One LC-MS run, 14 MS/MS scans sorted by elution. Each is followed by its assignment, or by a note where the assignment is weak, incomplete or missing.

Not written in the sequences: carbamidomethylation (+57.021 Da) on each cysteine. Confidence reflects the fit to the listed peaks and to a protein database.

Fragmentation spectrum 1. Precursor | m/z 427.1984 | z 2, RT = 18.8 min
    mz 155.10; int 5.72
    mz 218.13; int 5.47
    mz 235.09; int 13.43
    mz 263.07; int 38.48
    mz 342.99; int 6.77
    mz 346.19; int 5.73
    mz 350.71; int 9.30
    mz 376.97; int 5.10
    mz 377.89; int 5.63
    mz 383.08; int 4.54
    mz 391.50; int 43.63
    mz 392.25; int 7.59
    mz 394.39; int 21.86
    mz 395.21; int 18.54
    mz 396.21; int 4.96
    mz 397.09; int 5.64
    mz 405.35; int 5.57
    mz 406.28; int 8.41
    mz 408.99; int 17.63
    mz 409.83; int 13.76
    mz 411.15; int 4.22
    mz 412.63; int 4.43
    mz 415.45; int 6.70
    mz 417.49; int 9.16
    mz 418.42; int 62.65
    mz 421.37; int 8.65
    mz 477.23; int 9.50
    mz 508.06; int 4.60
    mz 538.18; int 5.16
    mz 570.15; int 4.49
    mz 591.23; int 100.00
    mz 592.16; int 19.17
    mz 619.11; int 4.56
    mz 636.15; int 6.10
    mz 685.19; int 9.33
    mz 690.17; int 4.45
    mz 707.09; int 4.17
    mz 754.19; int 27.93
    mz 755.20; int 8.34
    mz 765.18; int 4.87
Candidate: VM(+31.99)NMQAK
ID confidence: highly likely, 90%
Alternatives: none close
Error: -1.3 ppm
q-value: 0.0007
Peak labels: 591.23 = y5, 418.42 = precursor-H2O 2+, 263.07 = b2, 754.19 = y6, 592.16 = y5 isotope, 235.09 = a2, 477.23 = y4, 755.20 = y6 isotope, 636.15 = b5, 346.19 = y3, 218.13 = y2, 376.97 = b3, 508.06 = b4, 619.11 = b5-NH3, 690.17 = b6-NH3

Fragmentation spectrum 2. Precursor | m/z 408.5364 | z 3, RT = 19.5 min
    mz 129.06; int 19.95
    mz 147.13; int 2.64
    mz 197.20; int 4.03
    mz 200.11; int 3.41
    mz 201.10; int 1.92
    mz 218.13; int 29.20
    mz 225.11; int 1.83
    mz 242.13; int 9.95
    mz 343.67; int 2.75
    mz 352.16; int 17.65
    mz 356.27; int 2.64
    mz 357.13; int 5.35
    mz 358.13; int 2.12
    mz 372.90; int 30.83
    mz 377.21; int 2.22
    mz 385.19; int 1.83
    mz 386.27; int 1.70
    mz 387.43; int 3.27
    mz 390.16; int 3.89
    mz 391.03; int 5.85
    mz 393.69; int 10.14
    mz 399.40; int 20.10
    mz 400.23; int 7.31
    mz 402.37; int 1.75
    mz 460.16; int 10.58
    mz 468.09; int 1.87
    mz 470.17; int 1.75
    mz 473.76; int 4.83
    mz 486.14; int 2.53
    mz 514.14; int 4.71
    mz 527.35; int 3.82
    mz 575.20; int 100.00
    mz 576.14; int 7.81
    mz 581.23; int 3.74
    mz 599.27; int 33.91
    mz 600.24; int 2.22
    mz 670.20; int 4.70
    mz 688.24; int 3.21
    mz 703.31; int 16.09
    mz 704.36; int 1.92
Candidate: LGNSVDVAM(+31.99)TGK
ID confidence: less likely, 35%
Alternatives: none of these (more likely than not, 65%)
Peak labels: 129.06 = y1-H2O, 460.16 = b9 2+, 527.35 = y10 2+, 147.13 = y1, 377.21 = y7 2+

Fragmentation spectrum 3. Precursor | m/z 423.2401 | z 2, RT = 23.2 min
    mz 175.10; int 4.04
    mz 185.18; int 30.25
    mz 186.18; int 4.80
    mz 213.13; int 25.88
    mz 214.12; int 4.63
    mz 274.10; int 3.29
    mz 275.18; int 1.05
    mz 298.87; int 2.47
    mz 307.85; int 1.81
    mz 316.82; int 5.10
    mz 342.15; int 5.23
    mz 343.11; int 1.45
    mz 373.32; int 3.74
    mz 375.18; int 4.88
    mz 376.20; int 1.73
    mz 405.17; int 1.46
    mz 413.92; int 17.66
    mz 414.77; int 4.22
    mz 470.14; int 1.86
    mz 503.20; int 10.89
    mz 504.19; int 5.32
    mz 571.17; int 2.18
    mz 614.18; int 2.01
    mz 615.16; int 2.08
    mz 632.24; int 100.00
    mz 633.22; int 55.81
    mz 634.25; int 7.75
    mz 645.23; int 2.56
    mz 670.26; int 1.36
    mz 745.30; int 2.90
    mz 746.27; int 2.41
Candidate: VIEQ(+0.98)TVR
ID confidence: about even, 40%
Alternatives: VIEQTVR as its M+1 isotope (less likely, 30%); none of these (less likely, 30%)
A deamidated peptide is hard to tell from a heavier isotope of the unmodified one.
Peak labels for the leading candidate: 633.22 = y5, 185.18 = a2, 213.13 = b2, 413.92 = precursor-H2O 2+, 634.25 = y5 isotope, 342.15 = b3, 375.18 = y3, 175.10 = y1, 274.10 = y2, 615.16 = y5-H2O, 376.20 = y3 isotope

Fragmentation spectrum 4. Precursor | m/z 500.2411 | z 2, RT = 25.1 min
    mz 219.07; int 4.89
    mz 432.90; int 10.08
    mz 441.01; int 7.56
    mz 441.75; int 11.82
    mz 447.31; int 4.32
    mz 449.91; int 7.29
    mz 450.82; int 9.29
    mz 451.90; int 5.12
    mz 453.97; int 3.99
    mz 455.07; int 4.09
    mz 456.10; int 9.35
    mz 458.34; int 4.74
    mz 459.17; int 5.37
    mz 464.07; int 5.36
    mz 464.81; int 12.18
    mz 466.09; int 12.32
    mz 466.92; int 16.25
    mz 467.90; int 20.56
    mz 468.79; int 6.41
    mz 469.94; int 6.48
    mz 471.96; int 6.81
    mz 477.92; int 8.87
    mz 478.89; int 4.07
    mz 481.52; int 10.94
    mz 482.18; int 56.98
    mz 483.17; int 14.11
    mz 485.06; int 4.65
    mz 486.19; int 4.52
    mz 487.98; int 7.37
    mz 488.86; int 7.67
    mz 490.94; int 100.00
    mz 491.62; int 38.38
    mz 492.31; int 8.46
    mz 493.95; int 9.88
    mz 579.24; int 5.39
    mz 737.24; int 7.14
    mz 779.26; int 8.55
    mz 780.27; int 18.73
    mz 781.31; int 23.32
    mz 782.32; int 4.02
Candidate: M(+15.99)NGTIYQR as its M+1 isotope
ID confidence: about even, 40%
Alternatives: none of these (about even, 60%)
Peak labels: 490.94 = precursor-H2O 2+, 491.62 = precursor-NH3 2+, 466.09 = y3, 737.24 = y6, 579.24 = y4

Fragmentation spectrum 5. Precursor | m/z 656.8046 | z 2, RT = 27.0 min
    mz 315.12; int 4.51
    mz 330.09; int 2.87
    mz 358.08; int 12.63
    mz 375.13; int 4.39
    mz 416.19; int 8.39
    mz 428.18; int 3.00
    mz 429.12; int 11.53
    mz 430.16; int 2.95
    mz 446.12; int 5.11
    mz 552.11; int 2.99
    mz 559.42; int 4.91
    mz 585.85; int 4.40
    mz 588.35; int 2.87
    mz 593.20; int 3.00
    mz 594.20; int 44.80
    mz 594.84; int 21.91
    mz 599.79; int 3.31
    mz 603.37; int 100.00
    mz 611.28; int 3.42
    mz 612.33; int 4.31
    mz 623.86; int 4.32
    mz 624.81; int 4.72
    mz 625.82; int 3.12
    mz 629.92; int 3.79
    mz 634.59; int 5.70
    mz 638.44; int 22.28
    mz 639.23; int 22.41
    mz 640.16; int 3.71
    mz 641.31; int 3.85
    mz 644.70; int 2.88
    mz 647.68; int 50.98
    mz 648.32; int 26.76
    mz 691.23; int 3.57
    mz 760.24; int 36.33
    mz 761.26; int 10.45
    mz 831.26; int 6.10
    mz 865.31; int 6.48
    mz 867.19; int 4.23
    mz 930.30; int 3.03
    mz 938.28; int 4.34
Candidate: QFVACQM(+31.99)TPAK
ID confidence: highly likely, 90%
Alternatives: none close
Error: -0.4 ppm
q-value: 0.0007
Peak labels: 647.68 = precursor-H2O 2+, 358.08 = b3-NH3, 429.12 = b4-NH3, 416.19 = y4, 446.12 = b4, 315.12 = y3, 375.13 = b3, 938.28 = y8, 867.19 = y7, 428.18 = b4-H2O, 430.16 = b4-NH3 isotope

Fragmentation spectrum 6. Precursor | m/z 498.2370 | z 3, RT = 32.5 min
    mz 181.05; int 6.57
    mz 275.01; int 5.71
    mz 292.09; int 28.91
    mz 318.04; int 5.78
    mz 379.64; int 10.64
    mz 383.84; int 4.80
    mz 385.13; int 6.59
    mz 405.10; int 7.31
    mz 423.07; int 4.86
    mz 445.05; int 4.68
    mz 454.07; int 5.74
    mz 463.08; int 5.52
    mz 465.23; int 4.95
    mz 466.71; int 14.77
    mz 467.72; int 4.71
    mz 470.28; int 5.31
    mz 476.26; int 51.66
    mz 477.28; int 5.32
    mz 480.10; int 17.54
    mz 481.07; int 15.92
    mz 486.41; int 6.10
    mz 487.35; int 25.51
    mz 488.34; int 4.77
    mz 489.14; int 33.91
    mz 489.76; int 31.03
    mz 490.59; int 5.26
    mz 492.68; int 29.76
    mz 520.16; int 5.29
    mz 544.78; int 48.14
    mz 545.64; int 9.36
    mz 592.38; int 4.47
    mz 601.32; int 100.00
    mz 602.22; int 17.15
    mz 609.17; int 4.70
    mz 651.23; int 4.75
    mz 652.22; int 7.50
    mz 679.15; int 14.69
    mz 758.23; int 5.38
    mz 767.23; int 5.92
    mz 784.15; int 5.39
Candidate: M(+31.99)QIDSKPEELDR
ID confidence: highly likely, 85%
Alternatives: none of these (less likely, 15%)
Error: +1.1 ppm
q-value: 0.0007
Peak labels: 601.32 = y10 2+, 544.78 = y9 2+, 492.68 = precursor-H2O 3+, 292.09 = b2, 487.35 = y8 2+, 379.64 = y6 2+, 405.10 = b3, 385.13 = y3-H2O, 275.01 = b2-NH3, 758.23 = y6, 520.16 = b4

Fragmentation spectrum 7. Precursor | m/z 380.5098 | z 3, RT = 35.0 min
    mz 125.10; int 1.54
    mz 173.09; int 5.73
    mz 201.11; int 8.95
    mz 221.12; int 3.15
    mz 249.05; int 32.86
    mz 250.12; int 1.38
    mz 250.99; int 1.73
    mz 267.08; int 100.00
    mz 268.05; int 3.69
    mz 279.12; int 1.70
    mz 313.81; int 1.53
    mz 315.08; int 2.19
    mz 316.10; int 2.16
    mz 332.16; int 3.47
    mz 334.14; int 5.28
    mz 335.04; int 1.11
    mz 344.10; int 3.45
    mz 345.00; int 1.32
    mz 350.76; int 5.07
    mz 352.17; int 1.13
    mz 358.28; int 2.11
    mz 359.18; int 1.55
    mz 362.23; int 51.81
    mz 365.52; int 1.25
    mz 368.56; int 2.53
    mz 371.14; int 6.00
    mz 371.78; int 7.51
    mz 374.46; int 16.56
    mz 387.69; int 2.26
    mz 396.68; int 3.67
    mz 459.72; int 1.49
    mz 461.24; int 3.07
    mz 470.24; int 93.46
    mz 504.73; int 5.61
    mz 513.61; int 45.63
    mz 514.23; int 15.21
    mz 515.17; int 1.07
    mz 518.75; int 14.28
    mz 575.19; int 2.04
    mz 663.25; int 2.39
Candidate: LSFETSM(+31.99)HR
ID confidence: highly likely, 85%
Alternatives: none of these (less likely, 15%)
Error: -0.1 ppm
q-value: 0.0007
Peak labels: 470.24 = y7 2+, 513.61 = y8 2+, 374.46 = precursor-H2O 3+, 201.11 = b2, 173.09 = a2, 396.68 = y6 2+, 332.16 = y5 2+, 663.25 = y5

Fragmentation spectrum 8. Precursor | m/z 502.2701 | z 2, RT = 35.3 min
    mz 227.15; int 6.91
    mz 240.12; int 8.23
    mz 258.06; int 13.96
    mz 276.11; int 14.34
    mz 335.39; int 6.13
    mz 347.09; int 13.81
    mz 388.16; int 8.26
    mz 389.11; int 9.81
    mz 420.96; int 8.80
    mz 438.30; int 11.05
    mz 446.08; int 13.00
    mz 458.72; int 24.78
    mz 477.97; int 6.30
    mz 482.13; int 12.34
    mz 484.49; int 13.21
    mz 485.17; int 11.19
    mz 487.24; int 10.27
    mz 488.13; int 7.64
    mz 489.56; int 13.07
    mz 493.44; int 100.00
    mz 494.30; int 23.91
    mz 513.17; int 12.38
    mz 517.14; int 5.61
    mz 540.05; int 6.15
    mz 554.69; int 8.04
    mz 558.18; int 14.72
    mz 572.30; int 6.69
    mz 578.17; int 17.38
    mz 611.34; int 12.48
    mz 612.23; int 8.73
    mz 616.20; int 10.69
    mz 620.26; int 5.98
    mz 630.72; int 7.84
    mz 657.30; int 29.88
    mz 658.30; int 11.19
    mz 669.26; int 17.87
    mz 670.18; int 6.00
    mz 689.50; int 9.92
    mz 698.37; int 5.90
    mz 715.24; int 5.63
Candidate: GAW(+31.99)VAVVNR
ID confidence: highly likely, 90%
Alternatives: none close
Error: +1.0 ppm
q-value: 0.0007
Peak labels: 493.44 = precursor-H2O 2+, 657.30 = y6, 558.18 = y5, 347.09 = b3, 446.08 = b4, 658.30 = y6 isotope, 438.30 = y7 2+, 616.20 = b6, 487.24 = y4, 388.16 = y3, 715.24 = b7, 517.14 = b5

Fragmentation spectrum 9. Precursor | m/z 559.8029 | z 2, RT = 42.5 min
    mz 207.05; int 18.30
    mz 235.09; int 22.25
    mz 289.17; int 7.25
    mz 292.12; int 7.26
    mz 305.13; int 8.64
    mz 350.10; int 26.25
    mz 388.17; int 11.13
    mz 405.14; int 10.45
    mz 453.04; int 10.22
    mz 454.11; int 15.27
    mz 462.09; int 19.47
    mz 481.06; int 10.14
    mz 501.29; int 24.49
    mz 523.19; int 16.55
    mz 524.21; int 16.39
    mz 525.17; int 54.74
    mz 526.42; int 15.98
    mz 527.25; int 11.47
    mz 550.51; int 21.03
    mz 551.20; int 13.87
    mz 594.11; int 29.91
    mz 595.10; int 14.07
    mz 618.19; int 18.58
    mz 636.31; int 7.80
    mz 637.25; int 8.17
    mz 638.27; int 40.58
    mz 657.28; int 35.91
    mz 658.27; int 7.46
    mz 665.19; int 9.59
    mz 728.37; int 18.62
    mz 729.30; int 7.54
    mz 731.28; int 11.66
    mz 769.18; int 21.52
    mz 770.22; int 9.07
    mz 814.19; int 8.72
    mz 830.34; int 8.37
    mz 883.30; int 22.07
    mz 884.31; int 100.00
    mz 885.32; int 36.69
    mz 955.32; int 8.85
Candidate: AGM(+31.99)VAGVIVNR
ID confidence: highly likely, 85%
Alternatives: none of these (less likely, 15%)
Error: -0.1 ppm
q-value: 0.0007
Peak labels: 657.28 = y6, 501.29 = y4, 462.09 = b5, 728.37 = y7, 618.19 = b7, 731.28 = b8, 388.17 = y3, 830.34 = b9, 729.30 = y7 isotope, 658.27 = y6 isotope, 292.12 = b3, 289.17 = y2

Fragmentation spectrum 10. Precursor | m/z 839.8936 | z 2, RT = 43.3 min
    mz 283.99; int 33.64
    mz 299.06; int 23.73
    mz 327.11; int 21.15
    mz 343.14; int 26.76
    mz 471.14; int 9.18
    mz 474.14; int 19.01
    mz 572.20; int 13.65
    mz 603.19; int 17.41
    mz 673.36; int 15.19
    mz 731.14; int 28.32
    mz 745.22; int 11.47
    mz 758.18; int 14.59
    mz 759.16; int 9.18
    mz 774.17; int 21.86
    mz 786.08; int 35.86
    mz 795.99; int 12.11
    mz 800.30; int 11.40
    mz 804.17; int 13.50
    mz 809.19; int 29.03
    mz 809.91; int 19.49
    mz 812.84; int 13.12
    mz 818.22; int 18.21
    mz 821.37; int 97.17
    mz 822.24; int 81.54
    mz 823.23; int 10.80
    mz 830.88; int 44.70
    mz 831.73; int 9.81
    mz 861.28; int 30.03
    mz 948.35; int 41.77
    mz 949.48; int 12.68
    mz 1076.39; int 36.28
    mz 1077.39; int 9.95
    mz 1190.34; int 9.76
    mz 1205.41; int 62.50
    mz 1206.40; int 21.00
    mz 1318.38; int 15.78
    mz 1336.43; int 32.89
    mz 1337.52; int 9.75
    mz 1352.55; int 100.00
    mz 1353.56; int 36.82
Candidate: (+26.02)-YHFEQSSTTTQPAR
ID confidence: highly likely, 85%
Alternatives: none of these (less likely, 15%)
Error: -1.2 ppm
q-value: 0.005
Peak labels: 1352.55 = y12, 1205.41 = y11, 830.88 = precursor-H2O 2+, 948.35 = y9, 1353.56 = y12 isotope, 1076.39 = y10, 1336.43 = b11, 861.28 = y8, 731.14 = b5, 343.14 = y3, 299.06 = a2, 774.17 = y7, 327.11 = b2, 1206.40 = y11 isotope, 474.14 = b3, 818.22 = b6, 603.19 = b4 or y11 2+, 1318.38 = b11-H2O, 673.36 = y6, 572.20 = y5, 949.48 = y9 isotope, 745.22 = y13 2+, 800.30 = b6-H2O, 1077.39 = y10 isotope, 1190.34 = b10-H2O, 1337.52 = b11 isotope, 471.14 = y4

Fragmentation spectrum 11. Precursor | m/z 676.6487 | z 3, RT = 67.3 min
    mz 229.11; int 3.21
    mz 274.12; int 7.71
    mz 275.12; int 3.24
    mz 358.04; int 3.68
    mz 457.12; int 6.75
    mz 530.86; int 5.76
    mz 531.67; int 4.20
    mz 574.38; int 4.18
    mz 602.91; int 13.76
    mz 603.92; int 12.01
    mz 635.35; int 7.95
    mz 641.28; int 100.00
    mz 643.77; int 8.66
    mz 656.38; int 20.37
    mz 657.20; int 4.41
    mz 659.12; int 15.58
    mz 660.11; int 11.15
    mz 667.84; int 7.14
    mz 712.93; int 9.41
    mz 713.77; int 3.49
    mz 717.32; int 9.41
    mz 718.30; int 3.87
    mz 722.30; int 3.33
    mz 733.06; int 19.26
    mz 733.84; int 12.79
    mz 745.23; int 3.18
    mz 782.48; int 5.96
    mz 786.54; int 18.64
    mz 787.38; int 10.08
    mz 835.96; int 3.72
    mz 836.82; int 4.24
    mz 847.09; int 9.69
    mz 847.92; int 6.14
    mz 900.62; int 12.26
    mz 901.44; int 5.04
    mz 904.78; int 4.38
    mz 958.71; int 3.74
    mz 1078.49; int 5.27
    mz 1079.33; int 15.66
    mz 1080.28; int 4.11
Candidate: IDEVFIGSCM(+15.99)TNIGH(+15.99)FR
ID confidence: less likely, 35%
Alternatives: none of these (more likely than not, 65%)
Peak labels: 656.38 = y11 2+, 786.54 = y13 2+, 900.62 = y15 2+, 712.93 = y12 2+, 717.32 = b6, 635.35 = b11 2+, 718.30 = b6 isotope, 835.96 = y14 2+, 358.04 = b3, 229.11 = b2

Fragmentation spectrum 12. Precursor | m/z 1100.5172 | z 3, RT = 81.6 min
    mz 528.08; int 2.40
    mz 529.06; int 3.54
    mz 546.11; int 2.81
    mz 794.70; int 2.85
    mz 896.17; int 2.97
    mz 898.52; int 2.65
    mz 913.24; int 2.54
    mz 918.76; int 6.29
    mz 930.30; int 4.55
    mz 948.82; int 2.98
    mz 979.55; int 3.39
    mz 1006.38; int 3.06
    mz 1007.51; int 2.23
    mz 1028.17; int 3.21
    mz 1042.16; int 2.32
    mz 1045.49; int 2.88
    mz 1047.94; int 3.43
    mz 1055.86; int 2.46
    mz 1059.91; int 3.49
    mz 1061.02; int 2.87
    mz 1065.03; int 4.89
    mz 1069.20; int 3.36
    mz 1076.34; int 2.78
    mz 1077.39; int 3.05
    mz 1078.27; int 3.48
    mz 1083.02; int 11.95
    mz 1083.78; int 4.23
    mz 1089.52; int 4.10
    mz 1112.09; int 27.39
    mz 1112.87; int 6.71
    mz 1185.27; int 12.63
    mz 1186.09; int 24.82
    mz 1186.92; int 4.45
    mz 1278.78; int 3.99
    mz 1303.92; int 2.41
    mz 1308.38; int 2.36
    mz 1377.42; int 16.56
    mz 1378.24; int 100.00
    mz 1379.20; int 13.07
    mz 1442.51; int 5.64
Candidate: SNNTEPTWFPDSQN(+0.98)LAFTSDQAGRPQVYK
ID confidence: about even, 40%
Alternatives: SNNTEPTWFPDSQNLAFTSDQ(+0.98)AGRPQVYK (less likely, 30%); SNNTEPTWFPDSQNLAFTSDQAGRPQ(+0.98)VYK (less likely, 10%); none of these (less likely, 20%)
The doubt is over which residue is modified.
Peak labels for the leading candidate: 1112.09 = y20 2+, 1377.42 = y24 2+, 1185.27 = y21 2+, 930.30 = b8, 1278.78 = y22 2+, 529.06 = b5-NH3, 1077.39 = b9, 546.11 = b5, 898.52 = y16 2+, 528.08 = b5-H2O

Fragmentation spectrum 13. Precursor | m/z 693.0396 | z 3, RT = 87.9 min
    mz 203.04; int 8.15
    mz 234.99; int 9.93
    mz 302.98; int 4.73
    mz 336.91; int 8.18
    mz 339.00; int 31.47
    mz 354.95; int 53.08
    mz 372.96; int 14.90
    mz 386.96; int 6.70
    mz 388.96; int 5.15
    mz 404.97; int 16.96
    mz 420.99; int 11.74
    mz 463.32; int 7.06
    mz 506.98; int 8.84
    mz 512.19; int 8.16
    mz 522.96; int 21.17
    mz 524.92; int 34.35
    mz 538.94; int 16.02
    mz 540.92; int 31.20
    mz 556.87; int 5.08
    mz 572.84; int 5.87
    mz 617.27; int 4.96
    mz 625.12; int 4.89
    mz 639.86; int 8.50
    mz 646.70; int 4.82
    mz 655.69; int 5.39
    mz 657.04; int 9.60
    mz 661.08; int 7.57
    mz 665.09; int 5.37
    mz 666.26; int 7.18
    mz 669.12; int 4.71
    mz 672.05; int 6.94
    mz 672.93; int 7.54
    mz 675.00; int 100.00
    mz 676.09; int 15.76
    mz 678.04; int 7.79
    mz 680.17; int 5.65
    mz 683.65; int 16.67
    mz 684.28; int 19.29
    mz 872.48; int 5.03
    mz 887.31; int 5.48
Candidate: FSDIPIVMVTAKIEEIDR as its M+1 isotope
ID confidence: less likely, 25%
Alternatives: none of these (more likely than not, 75%)
Peak labels: 538.94 = y14 3+, 234.99 = b2, 661.08 = y5

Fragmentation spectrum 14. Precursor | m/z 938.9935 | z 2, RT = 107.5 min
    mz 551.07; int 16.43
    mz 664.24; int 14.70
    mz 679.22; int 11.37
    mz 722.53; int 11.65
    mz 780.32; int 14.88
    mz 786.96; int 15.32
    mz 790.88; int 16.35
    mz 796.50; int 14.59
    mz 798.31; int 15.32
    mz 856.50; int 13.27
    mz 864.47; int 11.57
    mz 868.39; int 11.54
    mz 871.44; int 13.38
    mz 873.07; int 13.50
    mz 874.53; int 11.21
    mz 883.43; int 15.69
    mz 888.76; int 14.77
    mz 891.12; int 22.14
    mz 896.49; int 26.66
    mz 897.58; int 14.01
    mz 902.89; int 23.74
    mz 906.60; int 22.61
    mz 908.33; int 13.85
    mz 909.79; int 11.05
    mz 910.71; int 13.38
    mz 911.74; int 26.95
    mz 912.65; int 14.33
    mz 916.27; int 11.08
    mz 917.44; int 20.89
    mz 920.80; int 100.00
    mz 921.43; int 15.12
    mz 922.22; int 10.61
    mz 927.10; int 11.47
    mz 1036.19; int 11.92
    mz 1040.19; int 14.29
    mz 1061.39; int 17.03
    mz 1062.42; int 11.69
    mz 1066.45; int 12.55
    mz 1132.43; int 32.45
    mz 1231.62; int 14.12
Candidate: TTTGDGIVAGLQVLAAM(+31.99)AR
ID confidence: highly likely, 85%
Alternatives: none of these (less likely, 15%)
Error: +0.0 ppm
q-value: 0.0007
Peak labels: 1132.43 = y11, 891.12 = y8, 1061.39 = y10, 551.07 = y5, 798.31 = b9-H2O, 664.24 = y6, 1231.62 = y12, 1062.42 = y10 isotope

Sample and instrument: Source organism: Escherichia coli. Digest: trypsin. Fragmentation = CID. MS2 resolution: low (0.5 m/z tolerance).